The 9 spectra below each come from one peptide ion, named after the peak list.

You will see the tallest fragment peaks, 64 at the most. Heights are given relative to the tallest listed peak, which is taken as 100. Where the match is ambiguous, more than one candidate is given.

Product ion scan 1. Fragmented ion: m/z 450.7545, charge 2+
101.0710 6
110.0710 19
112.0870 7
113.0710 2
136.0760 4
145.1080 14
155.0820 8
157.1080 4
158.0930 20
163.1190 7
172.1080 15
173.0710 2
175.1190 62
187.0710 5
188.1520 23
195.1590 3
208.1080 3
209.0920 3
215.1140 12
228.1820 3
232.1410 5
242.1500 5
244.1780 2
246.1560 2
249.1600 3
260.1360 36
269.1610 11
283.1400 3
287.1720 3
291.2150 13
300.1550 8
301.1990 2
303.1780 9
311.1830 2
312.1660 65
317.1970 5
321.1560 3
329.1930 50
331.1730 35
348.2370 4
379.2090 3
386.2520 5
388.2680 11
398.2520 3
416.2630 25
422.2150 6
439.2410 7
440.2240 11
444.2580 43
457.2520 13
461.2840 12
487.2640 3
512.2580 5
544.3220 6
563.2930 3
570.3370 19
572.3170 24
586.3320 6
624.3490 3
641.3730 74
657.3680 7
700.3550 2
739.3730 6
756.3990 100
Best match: (itraq4)-DALQPGR, probability 0.99
Elemental formula: C35[13C]3H65N12[15N]O12; Calculated monoisotopic mass: 899.4947 Da; Cleavages seen: 6 of 6; Measured neutral mass: 899.494 Da; Order not fixed by the main ion series: none
Ions assigned: 175.1190 (y1), 232.1410 (y2), 329.1930 (y3), 457.2520 (y4), 570.3370 (y5), 641.3730 (y6), 260.1360 (b1), 331.1730 (b2), 444.2580 (b3), 572.3170 (b4), 157.1080 (y1-H2O), 158.0930 (y1-NH3), 215.1140 (y2-NH3), 311.1830 (y3-H2O), 312.1660 (y3-NH3), 439.2410 (y4-H2O), 440.2240 (y4-NH3), 624.3490 (y6-NH3), 303.1780 (a2), 416.2630 (a3), 544.3220 (a4), 155.0820 (internal-PG), 242.1500 (internal-LQ), 283.1400 (internal-QPG), 101.0710 (imm. Q), 112.0870 (imm. R-NH3), 145.1080 (intact tag)

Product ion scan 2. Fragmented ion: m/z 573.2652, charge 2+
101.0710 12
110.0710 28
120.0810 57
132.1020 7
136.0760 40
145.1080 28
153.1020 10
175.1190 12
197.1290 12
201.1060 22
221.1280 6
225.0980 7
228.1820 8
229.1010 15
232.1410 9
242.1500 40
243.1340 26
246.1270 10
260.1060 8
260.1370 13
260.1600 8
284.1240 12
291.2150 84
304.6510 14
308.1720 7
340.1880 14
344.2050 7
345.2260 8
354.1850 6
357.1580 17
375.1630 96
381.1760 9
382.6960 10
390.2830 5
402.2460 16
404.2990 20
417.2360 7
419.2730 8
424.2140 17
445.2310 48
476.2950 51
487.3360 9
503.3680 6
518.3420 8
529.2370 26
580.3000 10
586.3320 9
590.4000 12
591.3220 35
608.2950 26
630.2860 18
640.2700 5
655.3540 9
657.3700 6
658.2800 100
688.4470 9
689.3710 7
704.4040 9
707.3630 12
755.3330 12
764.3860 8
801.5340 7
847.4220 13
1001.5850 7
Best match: (itraq4)-DDPGEPMQL, probability 0.99
Elemental formula: C45[13C]3H76N11[15N]O18S; Calculated monoisotopic mass: 1144.5192 Da; Cleavages seen: 7 of 8; Measured neutral mass: 1144.516 Da; Order not fixed by the main ion series: P3-G4
Ions assigned: 132.1020 (y1), 260.1600 (y2), 260.1370 (b1), 375.1630 (b2), 529.2370 (b4), 658.2800 (b5), 755.3330 (b6), 242.1500 (y2-H2O), 243.1340 (y2-NH3), 640.2700 (b5-H2O), 232.1410 (a1), 630.2860 (a5), 284.1240 (internal-PGE), 357.1580 (internal-PMQ), 381.1760 (internal-PGEP), 101.0710 (imm. Q), 145.1080 (intact tag)

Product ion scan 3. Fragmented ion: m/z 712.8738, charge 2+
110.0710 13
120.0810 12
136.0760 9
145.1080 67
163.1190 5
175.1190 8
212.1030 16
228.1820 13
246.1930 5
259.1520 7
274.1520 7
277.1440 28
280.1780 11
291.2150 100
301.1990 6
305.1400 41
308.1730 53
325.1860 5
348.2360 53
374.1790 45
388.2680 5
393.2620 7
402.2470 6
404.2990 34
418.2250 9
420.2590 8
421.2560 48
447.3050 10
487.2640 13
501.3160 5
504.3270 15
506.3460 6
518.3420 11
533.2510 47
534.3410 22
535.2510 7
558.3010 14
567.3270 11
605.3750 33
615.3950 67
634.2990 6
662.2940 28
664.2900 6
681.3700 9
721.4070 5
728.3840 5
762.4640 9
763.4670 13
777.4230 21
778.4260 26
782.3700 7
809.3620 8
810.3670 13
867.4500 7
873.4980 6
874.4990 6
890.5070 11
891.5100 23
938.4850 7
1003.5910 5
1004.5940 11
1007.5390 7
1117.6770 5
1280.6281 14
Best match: (itraq4)-NDIAWNFEK(itraq4), probability 0.99
Elemental formula: C60[13C]6H97N15[15N]2O18; Calculated monoisotopic mass: 1423.7339 Da; Cleavages seen: 8 of 8; Measured neutral mass: 1423.733 Da; Order not fixed by the main ion series: none
Ions assigned: 291.2150 (y1), 420.2590 (y2), 567.3270 (y3), 681.3700 (y4), 867.4500 (y5), 938.4850 (y6), 259.1520 (b1), 374.1790 (b2), 487.2640 (b3), 558.3010 (b4), 402.2470 (y2-H2O), 120.0810 (imm. F), 145.1080 (intact tag)

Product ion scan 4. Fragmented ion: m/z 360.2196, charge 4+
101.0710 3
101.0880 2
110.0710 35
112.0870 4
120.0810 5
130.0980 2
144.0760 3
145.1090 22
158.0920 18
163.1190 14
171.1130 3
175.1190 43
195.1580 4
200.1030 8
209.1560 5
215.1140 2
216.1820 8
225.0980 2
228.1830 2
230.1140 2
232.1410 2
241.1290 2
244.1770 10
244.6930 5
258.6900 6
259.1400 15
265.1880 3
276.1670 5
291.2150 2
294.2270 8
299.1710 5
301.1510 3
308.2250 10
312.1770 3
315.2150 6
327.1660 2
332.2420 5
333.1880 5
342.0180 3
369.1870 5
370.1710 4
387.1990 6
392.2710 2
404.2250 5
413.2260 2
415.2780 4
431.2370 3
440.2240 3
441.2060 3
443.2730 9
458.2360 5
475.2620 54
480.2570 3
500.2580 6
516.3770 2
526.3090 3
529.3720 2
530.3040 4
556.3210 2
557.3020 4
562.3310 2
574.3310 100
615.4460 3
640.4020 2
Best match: (itraq4)-K(itraq4)VVVSHSTHR, probability 0.99
Elemental formula: C57[13C]6H108N20[15N]2O16; Calculated monoisotopic mass: 1436.8456 Da; Cleavages seen: 7 of 9; Measured neutral mass: 1436.849 Da; Order not fixed by the main ion series: V4-H6
Ions assigned: 175.1190 (y1), 312.1770 (y2), 413.2260 (y3), 500.2580 (y4), 209.1560 (b1++), 516.3770 (b2), 258.6900 (b2++), 615.4460 (b3), 308.2250 (b3++), 158.0920 (y1-NH3), 392.2710 (b5-H2O++), 110.0710 (imm. H), 112.0870 (imm. R-NH3), 145.1090 (intact tag)

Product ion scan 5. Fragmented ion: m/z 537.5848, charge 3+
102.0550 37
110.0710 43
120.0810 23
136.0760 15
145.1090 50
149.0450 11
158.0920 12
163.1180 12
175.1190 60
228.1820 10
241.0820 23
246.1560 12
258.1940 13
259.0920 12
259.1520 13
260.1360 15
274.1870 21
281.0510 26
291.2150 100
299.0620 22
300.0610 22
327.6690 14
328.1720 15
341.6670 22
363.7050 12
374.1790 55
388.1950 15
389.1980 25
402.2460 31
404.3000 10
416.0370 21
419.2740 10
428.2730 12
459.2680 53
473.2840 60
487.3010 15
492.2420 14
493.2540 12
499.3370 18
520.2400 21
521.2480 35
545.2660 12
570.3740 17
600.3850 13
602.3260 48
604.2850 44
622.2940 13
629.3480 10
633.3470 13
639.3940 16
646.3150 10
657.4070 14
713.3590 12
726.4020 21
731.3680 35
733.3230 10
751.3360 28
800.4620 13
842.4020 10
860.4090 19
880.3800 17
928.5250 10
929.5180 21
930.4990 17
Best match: (itraq4)-NDFTEEEEAQVR, probability 0.99
Elemental formula: C64[13C]3H103N18[15N]O27; Calculated monoisotopic mass: 1609.7342 Da; Cleavages seen: 11 of 11; Measured neutral mass: 1609.733 Da; Order not fixed by the main ion series: none
Ions assigned: 175.1190 (y1), 274.1870 (y2), 402.2460 (y3), 473.2840 (y4), 602.3260 (y5), 731.3680 (y6), 860.4090 (y7), 259.1520 (b1), 374.1790 (b2), 521.2480 (b3), 622.2940 (b4), 751.3360 (b5), 880.3800 (b6), 158.0920 (y1-NH3), 713.3590 (y6-H2O), 842.4020 (y7-H2O), 604.2850 (b4-H2O), 733.3230 (b5-H2O), 493.2540 (a3), 102.0550 (imm. E), 120.0810 (imm. F), 145.1090 (intact tag)

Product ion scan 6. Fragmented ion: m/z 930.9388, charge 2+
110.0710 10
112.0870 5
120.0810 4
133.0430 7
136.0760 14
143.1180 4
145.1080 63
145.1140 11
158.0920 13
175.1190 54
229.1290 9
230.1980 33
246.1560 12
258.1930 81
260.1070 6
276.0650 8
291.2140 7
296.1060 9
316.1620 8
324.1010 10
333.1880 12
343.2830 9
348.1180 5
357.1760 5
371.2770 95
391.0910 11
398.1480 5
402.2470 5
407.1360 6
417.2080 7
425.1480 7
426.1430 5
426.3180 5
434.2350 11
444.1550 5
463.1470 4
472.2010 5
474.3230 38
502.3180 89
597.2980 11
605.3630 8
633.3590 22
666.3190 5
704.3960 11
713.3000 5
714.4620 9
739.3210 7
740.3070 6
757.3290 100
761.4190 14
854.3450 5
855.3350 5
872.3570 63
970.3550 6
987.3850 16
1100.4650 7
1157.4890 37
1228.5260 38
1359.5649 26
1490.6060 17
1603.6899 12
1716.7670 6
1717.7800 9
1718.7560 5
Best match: (itraq4)-LLMMAGIDDC(cam)YTSAR, probability 0.99
Elemental formula: C75[13C]3H129N20[15N]O25S3; Calculated monoisotopic mass: 1859.8702 Da; Cleavages seen: 14 of 14; Measured neutral mass: 1859.863 Da; Order not fixed by the main ion series: none
Ions assigned: 175.1190 (y1), 246.1560 (y2), 333.1880 (y3), 434.2350 (y4), 597.2980 (y5), 757.3290 (y6), 872.3570 (y7), 987.3850 (y8), 1100.4650 (y9), 1157.4890 (y10), 1228.5260 (y11), 1359.5649 (y12), 1490.6060 (y13), 1603.6899 (y14), 258.1930 (b1), 371.2770 (b2), 502.3180 (b3), 633.3590 (b4), 704.3960 (b5), 761.4190 (b6), 158.0920 (y1-NH3), 229.1290 (y2-NH3), 316.1620 (y3-NH3), 417.2080 (y4-NH3), 739.3210 (y6-H2O), 740.3070 (y6-NH3), 854.3450 (y7-H2O), 855.3350 (y7-NH3), 970.3550 (y8-NH3), 230.1980 (a1), 343.2830 (a2), 474.3230 (a3), 605.3630 (a4), 260.1070 (internal-MAG), 276.0650 (internal-DC(cam)), 296.1060 (internal-C(cam)Y-CO), 324.1010 (internal-C(cam)Y), 357.1760 (internal-AGID), 391.0910 (internal-DDC(cam)), 407.1360 (internal-C(cam)YT-H2O), 425.1480 (internal-C(cam)YT), 112.0870 (imm. R-NH3), 133.0430 (imm. C(cam)), 136.0760 (imm. Y), 145.1080 (intact tag)

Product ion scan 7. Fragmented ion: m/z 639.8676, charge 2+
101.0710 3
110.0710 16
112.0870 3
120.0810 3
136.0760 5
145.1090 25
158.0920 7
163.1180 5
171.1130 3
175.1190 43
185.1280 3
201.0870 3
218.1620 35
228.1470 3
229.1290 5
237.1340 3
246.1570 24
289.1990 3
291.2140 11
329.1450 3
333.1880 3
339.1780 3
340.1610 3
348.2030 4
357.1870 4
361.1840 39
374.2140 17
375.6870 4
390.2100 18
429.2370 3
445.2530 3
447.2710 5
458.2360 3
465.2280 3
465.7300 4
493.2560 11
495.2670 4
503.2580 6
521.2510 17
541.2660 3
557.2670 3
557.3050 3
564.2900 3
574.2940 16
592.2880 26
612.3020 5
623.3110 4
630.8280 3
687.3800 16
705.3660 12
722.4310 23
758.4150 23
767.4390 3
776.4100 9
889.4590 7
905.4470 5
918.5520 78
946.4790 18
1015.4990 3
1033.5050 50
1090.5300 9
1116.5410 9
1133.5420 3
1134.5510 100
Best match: (itraq4)-TDPVPLHVTR, probability 0.99
Elemental formula: C54[13C]3H95N16[15N]O16; Calculated monoisotopic mass: 1277.7214 Da; Cleavages seen: 6 of 9; Measured neutral mass: 1277.721 Da; Order not fixed by the main ion series: P5-L6, H7-T9
Ions assigned: 175.1190 (y1), 722.4310 (y6), 918.5520 (y8), 246.1570 (b1), 361.1840 (b2), 458.2360 (b3), 557.3050 (b4), 767.4390 (b6), 158.0920 (y1-NH3), 495.2670 (y4-NH3), 218.1620 (a1), 333.1880 (a2), 348.2030 (internal-PLH), 447.2710 (internal-VPLH), 110.0710 (imm. H), 112.0870 (imm. R-NH3), 145.1090 (intact tag)

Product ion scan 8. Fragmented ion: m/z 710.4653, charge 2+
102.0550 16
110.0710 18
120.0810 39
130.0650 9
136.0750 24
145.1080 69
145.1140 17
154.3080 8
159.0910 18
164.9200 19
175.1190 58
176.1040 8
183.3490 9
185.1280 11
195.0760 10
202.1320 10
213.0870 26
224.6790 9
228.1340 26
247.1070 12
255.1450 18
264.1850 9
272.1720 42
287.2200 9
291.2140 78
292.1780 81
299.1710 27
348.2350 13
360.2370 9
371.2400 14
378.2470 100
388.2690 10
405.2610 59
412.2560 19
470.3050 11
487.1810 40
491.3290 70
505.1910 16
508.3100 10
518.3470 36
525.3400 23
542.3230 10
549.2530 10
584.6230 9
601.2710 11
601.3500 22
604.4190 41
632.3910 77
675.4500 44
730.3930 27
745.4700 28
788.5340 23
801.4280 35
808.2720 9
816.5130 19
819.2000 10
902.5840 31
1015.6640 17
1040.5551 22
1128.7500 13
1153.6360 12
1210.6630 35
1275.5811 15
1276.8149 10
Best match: (itraq4)-FLLNLAIISK(itraq4), probability 0.99
Elemental formula: C63[13C]6H118N14[15N]2O15; Calculated monoisotopic mass: 1418.9105 Da; Cleavages seen: 9 of 9; Measured neutral mass: 1418.916 Da; Order not fixed by the main ion series: none
Ions assigned: 291.2140 (y1), 378.2470 (y2), 491.3290 (y3), 604.4190 (y4), 675.4500 (y5), 788.5340 (y6), 902.5840 (y7), 1015.6640 (y8), 1128.7500 (y9), 292.1780 (b1), 405.2610 (b2), 518.3470 (b3), 632.3910 (b4), 745.4700 (b5), 816.5130 (b6), 360.2370 (y2-H2O), 264.1850 (a1), 185.1280 (internal-LA), 228.1340 (internal-LN), 299.1710 (internal-NLA), 412.2560 (internal-LNLA), 120.0810 (imm. F), 145.1080 (intact tag)

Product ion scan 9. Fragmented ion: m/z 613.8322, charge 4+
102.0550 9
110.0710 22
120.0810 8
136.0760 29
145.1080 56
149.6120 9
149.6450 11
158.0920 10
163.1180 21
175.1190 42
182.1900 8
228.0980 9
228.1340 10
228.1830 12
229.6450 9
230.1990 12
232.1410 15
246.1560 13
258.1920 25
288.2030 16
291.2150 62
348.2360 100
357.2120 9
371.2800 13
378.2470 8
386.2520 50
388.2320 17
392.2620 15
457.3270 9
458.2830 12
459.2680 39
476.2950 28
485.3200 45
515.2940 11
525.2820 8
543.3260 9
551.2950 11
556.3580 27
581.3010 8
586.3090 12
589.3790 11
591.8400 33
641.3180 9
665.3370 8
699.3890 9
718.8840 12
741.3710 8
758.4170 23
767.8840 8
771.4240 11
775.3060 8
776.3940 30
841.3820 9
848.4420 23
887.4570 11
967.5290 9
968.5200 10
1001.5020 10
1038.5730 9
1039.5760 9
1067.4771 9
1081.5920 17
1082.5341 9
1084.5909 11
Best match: (itraq4)-LQVASDENYK(itraq4)DPTNLQGK(itraq4), probability 0.99
Elemental formula: C98[13C]9H174N27[15N]3O35; Calculated monoisotopic mass: 2451.2971 Da; Cleavages seen: 13 of 17; Measured neutral mass: 2451.300 Da; Order not fixed by the main ion series: S5-D6, Y9-K10, P12-N14
Ions assigned: 291.2150 (y1), 348.2360 (y2), 476.2950 (y3), 589.3790 (y4), 258.1920 (b1), 386.2520 (b2), 485.3200 (b3), 556.3580 (b4), 758.4170 (b6), 887.4570 (b7), 1001.5020 (b8), 718.8840 (b10++), 776.3940 (b11++), 458.2830 (y3-H2O), 459.2680 (y3-NH3), 767.8840 (b11-NH3++), 230.1990 (a1), 457.3270 (a3), 228.1340 (internal-QV), 388.2320 (internal-K(itraq4)D), 551.2950 (internal-YK(itraq4)D), 665.3370 (internal-NYK(itraq4)D), 102.0550 (imm. E), 136.0760 (imm. Y), 145.1080 (intact tag)

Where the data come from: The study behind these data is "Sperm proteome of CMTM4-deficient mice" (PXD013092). Species of origin: Mus musculus. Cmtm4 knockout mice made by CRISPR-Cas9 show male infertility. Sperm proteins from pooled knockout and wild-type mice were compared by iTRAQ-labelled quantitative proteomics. The sample: material: sperm; itraq mix: Cmtm4 knockout and wild type. Digestion: trypsin. The data come from Q Exactive.